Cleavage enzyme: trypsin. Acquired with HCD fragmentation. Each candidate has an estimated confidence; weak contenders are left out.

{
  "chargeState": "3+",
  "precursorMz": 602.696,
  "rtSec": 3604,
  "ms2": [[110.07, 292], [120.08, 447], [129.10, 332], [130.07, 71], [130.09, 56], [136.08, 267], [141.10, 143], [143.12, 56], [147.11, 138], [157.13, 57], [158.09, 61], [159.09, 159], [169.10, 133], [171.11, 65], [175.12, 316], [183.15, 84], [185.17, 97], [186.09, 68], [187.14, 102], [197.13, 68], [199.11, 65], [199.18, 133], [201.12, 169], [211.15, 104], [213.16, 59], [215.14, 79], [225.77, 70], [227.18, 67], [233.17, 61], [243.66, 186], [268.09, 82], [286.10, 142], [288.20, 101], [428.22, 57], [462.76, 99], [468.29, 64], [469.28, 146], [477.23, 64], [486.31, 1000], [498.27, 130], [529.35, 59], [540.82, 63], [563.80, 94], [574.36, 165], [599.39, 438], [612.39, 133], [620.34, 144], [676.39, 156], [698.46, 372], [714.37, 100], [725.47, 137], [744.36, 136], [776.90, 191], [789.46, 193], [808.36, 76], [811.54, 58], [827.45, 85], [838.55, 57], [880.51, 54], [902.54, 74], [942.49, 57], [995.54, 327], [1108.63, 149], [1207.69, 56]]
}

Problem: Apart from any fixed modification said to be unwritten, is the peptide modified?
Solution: No modifications to list.

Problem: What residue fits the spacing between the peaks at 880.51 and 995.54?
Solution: Observed 115.03, residue mass 115.03, matched to aspartate (D).

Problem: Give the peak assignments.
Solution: 141.10 (a2), 158.09 (y1-NH3), 169.10 (b2), 171.11 (PT-CO internal), 175.12 (y1), 183.15 (PL-CO internal), 185.17 (IV-CO internal), 187.14 (TI-CO internal), 197.13 (TI-H2O internal), 199.11 (PT internal), 199.18 (LL-CO internal), 211.15 (PL internal), 213.16 (IV internal), 215.14 (TI internal), 227.18 (LL internal), 243.66 (y4++), 288.20 (y2), 468.29 (y4-H2O), 469.28 (y4-NH3), 486.31 (y4), 498.27 (b9++), 599.39 (y5), 698.46 (y6), 811.54 (y7), 880.51 (b8), 995.54 (b9), 1108.63 (b10), 1207.69 (b11)

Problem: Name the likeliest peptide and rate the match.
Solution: APLLKDELDIVIPTIR
Estimated probability: 99%

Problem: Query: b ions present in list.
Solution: b2, b8, b9, b10 and b11.